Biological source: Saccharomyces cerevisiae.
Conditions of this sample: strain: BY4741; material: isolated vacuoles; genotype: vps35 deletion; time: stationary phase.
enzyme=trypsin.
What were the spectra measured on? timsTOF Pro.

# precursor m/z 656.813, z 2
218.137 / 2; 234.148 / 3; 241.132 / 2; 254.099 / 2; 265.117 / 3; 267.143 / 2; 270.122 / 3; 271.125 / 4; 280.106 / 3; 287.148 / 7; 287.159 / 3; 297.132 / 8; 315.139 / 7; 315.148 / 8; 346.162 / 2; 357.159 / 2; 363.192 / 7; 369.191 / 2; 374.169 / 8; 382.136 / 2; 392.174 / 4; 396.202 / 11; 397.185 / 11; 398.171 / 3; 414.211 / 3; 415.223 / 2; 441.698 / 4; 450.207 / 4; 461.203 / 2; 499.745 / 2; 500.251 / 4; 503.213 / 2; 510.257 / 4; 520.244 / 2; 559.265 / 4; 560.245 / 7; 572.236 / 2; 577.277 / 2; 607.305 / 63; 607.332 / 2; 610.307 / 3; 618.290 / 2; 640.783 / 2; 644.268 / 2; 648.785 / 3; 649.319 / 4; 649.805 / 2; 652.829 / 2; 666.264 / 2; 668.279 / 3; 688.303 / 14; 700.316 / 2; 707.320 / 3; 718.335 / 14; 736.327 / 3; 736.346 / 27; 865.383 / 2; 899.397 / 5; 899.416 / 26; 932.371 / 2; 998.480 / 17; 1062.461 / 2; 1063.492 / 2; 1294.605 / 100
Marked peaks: {"234.148": "y2", "287.148": "a2", "297.132": "b2-H2O", "315.148": "b2", "346.162": "y3-NH3", "363.192": "y3", "374.169": "EPF internal", "396.202": "b3-H2O", "397.185": "b3-NH3", "414.211": "b3", "441.698": "y7-NH3 2+", "450.207": "y7 2+", "461.203": "PFES internal", "499.745": "y8 2+", "503.213": "EPFE internal", "510.257": "y4", "559.265": "b4-H2O", "560.245": "b4-NH3", "577.277": "b4", "607.305": "y5", "688.303": "b5-H2O", "718.335": "y6-H2O", "736.346": "y6", "899.416": "y7", "998.480": "y8", "1062.461": "b8-NH3"}
Best candidate: QWVYEPFESK, 0.99
Calculated mass: 1311.6136 Da; Intensity explained: 57%; Bonds covered: 7 of 9; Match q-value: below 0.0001; Measured neutral mass: 1311.611 Da